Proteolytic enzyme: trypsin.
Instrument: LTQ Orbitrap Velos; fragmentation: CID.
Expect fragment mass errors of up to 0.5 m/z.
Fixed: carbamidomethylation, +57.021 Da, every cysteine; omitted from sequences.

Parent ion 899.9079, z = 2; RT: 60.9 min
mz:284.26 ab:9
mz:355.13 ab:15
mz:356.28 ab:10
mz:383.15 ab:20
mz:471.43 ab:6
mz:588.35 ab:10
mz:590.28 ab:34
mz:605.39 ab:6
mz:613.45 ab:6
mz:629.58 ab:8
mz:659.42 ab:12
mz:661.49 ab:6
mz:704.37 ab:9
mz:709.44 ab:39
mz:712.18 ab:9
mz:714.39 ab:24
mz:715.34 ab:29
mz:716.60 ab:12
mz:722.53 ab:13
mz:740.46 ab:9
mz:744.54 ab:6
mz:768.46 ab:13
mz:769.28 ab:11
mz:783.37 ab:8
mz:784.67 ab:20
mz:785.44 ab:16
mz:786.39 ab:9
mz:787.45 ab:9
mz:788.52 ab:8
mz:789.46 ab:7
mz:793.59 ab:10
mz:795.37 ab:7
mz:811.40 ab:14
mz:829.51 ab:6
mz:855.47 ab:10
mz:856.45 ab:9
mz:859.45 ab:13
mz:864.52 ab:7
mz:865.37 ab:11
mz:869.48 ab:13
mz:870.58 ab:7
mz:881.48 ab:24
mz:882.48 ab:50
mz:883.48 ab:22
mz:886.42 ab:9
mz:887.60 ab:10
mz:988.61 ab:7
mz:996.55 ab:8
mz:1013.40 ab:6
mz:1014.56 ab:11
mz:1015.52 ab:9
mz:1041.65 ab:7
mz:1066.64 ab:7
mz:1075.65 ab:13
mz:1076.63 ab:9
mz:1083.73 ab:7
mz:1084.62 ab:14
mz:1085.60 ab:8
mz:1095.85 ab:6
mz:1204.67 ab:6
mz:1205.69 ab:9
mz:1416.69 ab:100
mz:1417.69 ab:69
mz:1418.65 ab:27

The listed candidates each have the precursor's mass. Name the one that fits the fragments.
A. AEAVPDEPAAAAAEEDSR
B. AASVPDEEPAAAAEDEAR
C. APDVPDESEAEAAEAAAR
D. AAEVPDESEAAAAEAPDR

C - APDVPDESEAEAAEAAAR. b and y ions matched in the spectrum: 3 for A, 3 for B, 12 for C and 3 for D.

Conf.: high
Assignments:
| m/z | ion |
|---|---|
| 284.26 | b3+ |
| 383.15 | b4+ |
| 588.35 | y6+ |
| 659.42 | y7+ |
| 783.37 | a8+ |
| 811.40 | b8+ |
| 859.45 | y9+ |
| 864.52 | y17++ |
| 988.61 | y10+ |
| 1075.65 | y11+ |
| 1076.63 | y11+ iso1 |
| 1204.67 | y12+ |
| 1416.69 | y14+ |
| 1417.69 | y14+ iso1 |